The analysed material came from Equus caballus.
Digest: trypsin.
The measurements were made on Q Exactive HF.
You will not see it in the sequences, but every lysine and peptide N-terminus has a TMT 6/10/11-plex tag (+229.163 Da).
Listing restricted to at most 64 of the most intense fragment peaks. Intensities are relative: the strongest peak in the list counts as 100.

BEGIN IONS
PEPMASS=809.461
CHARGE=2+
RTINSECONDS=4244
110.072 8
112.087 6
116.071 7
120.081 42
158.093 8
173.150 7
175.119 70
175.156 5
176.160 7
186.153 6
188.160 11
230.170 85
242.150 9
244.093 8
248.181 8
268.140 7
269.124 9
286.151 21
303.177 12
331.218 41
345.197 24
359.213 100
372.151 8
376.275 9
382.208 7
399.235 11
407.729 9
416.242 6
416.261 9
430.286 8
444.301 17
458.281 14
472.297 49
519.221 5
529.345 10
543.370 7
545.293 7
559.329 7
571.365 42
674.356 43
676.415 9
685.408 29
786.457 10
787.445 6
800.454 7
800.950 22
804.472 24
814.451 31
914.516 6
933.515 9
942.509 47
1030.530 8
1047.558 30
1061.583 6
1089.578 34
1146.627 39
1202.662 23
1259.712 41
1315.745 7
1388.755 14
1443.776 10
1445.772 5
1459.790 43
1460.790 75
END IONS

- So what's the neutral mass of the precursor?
  Evaluating 2 × (m/z − 1.00728) gives 1616.907 Da.

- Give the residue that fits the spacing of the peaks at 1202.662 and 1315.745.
  Gap: 113.083 | Match: leucine or isoleucine (L/I) | Residue mass: 113.084

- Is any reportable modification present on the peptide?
  No modification to report.

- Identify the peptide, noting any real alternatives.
  * EIVNEQFLLQR (0.99)

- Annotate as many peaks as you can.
  175.119 = y1; 303.177 = y2; 416.261 = y3; 529.345 = y4; 676.415 = y5; 804.472 = y6; 933.515 = y7; 1047.558 = y8; 1146.627 = y9; 1259.712 = y10; 359.213 = b1; 472.297 = b2; 571.365 = b3; 685.408 = b4; 814.451 = b5; 942.509 = b6; 1089.578 = b7; 1202.662 = b8; 1315.745 = b9; 158.093 = y1-NH3; 286.151 = y2-NH3; 399.235 = y3-NH3; 787.445 = y6-NH3; 1030.530 = y8-NH3; 331.218 = a1; 444.301 = a2; 543.370 = a3; 786.457 = a5; 914.516 = a6; 1061.583 = a7; 800.454 = precursor-H2O²⁺; 800.950 = precursor-NH3²⁺; 242.150 = int LQ; 244.093 = int NE; 372.151 = int NEQ; 519.221 = int NEQF; 112.087 = immonium R-NH3; 120.081 = immonium F; 230.170 = whole tag

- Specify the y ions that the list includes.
  y1, y2, y3, y4, y5, y6, y7, y8, y9 and y10.

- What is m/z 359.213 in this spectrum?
  m/z 359.213, ion b1, the first residue (E), charge 1+.

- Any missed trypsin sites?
  None.

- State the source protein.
  Very long-chain specific acyl-CoA dehydrogenase, mitochondrial (ACADVL, A0A3Q2H2J1), residues 645 to 655.